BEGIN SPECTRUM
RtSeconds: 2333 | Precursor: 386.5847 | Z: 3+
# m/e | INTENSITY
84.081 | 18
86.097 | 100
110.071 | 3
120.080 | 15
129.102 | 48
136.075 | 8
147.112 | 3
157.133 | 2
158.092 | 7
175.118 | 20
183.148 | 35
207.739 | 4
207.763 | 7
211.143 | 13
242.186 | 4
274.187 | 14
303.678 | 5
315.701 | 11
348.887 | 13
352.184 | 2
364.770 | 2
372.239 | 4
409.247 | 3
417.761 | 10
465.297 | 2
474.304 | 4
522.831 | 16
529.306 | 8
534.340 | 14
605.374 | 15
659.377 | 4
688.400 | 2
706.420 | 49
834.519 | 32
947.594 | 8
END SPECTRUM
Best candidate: LPLKTAFIVR, probability 99%
Modifications: none; Elemental formula: C56H96N14O12; Calculated mass: 1156.7332 Da; Share of listed intensity explained: 77%; Measured neutral mass: 1156.732 Da; Residues the ladder does not order: F7-I8
Ion assignments:
y1	175.118
y2	274.187
y4	534.340
y5	605.374
y6	706.420
y7	834.519
y7^2	417.761
y8	947.594
y8^2	474.304
y9^2	522.831
y9^3	348.887
b2	211.143
y1-NH3	158.092
y7-NH3^2	409.247
y8-H2O^2	465.297
a2	183.148
internal-LK	242.186
K-NH3 immonium	84.081
L/I immonium	86.097
F immonium	120.080

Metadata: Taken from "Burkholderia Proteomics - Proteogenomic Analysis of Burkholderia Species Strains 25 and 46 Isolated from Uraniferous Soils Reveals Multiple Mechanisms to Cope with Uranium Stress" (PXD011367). Organism(s): Burkholderia sp. H5.7(2011). Sample conditions: strain: SRS-46; genome: SAMN08567954; material: cells; treatment: uranyl nitrate; dose: 1000 µM uranium; time: 1 day; medium: 4 M medium with 0.04% yeast extract. Enzymatic digestion was performed using trypsin. For these measurements the instrument was Q Exactive.